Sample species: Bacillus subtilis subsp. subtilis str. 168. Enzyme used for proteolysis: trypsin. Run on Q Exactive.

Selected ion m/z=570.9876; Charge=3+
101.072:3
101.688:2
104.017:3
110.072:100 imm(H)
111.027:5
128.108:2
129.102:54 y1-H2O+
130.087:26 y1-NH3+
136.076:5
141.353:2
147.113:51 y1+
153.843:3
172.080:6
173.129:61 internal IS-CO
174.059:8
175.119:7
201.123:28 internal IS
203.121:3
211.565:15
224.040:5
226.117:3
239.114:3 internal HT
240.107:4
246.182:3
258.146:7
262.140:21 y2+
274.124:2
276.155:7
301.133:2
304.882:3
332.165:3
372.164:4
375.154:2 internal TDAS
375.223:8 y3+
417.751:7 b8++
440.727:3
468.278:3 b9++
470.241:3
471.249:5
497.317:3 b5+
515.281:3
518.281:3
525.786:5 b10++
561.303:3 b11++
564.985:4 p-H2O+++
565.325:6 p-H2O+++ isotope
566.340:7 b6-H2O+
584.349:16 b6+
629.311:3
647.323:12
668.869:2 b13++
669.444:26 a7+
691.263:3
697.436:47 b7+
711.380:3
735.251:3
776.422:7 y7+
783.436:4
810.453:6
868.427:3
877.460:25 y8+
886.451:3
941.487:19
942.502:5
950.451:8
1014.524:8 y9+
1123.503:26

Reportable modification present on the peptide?
No reportable modification.

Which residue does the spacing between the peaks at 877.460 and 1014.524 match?
The separation is 137.064, consistent with histidine (H) at residue mass 137.059.

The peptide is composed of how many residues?
16 amino acid residues.

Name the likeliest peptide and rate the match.
RVGAISIHTDASKLDK [99%]

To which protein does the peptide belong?
Uncharacterized oxidoreductase YurR (yurR, O32159), residues 88 to 103.

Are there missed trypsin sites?
No cut occurred after R1 and K13, so the count is 2.

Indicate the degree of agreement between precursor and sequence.
Using the theoretical m/z of 570.9881, one obtains an error of -0.9 ppm.